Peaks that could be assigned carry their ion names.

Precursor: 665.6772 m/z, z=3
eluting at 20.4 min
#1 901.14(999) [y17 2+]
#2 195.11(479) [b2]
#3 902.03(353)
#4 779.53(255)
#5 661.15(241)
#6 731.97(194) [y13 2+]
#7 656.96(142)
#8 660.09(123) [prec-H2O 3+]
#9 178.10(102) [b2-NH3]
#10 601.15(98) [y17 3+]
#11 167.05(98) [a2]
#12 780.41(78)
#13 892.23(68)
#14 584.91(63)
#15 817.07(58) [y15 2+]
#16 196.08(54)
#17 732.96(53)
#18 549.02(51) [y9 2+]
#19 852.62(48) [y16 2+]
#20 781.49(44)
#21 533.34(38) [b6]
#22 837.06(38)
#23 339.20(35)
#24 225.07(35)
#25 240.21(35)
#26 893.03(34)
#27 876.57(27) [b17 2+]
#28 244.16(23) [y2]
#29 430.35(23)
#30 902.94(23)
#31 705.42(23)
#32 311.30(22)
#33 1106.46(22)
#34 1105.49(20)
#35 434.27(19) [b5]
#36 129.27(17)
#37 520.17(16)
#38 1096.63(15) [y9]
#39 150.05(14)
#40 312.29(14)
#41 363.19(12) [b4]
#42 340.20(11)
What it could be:
1. GHPAAVPGPDVPRDRNDPK [very likely, 90%]
Modifications: none; Monoisotopic mass: 1994.0082 Da; Protein match: Melanoma-associated antigen E1 (Magee1, Q6PCZ4); Residues: 25-43; Organism: Mus musculus; Precursor neutral mass: 1994.010 Da; Order taken from the database: G1-H2, P7-D10, V11-D17, P18-K19

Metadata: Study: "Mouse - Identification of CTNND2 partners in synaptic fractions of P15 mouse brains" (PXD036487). The specimen is from Mus musculus. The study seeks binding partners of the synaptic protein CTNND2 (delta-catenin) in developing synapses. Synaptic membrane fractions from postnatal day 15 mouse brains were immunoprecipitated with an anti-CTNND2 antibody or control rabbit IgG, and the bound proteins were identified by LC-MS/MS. Sample conditions: strain: Swiss; material: brain synaptic membrane fraction; time: postnatal day 15. The protein sample was treated with trypsin for digestion. Spectra were recorded on Orbitrap Fusion using HCD fragmentation. Fragment m/z values are accurate only to about 0.5.